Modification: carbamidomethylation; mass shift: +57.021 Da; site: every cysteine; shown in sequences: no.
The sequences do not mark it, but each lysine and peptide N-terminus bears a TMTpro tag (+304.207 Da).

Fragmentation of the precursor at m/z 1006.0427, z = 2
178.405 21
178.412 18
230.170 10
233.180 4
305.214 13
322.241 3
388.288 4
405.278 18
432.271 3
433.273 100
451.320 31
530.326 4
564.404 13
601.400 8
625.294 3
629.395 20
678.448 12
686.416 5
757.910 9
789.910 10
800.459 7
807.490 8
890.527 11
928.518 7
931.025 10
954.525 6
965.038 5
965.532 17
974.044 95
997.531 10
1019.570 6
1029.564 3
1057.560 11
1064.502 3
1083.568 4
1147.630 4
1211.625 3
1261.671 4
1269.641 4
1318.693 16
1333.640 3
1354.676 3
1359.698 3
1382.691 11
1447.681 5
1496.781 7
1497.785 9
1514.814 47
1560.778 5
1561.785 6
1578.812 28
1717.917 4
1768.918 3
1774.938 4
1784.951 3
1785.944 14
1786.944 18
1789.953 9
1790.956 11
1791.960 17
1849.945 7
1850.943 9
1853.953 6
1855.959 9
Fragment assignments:
ion	m/z
y1	451.320
y2	564.404
y3	678.448
y4	807.490
y5	954.525
y6	1083.568
y7	1211.625
y9	1382.691
y11	1578.812
y11 2+	789.910
b1	433.273
b2	530.326
b3	629.395
b4	686.416
b5	800.459
b6	928.518
b7	1057.560
b9	1333.640
b10	1447.681
b11	1560.778
y5-CH4SO	890.527
y6-CH4SO	1019.570
y7-CH4SO	1147.630
y8-CH4SO	1261.671
y9-CH4SO	1318.693
y11-CH4SO	1514.814
y11-NH3	1561.785
y11-CH4SO 2+	757.910
b9-CH4SO	1269.641
a1	405.278
a3	601.400
a7	1029.564
precursor-CH4SO 2+	974.044
precursor-NH3 2+	997.531
int(PVGNQE)	625.294
intact tag	305.214
Top hit: QPVGNQEM(ox)ENLK
Certainty: confident
Formula: C73[13C]14H145N19[15N]4O28S
Cleavages seen: 11 of 11
Stretches of unproven order: none

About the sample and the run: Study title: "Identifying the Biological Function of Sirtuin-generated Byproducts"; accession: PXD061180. Species sampled: Homo sapiens. Sample conditions: strain: HCT116; material: cell lysate; extract: soluble fraction after 48-58 °C heat gradient; multiplexed treatments: water control, O-acetyl-ADP-ribose, ADP-ribose, nicotinamide, NAD, AMP (1 mM each). Peptides were produced with trypsin as the protease. Note that the data were acquired on Orbitrap Fusion Lumos with HCD fragmentation.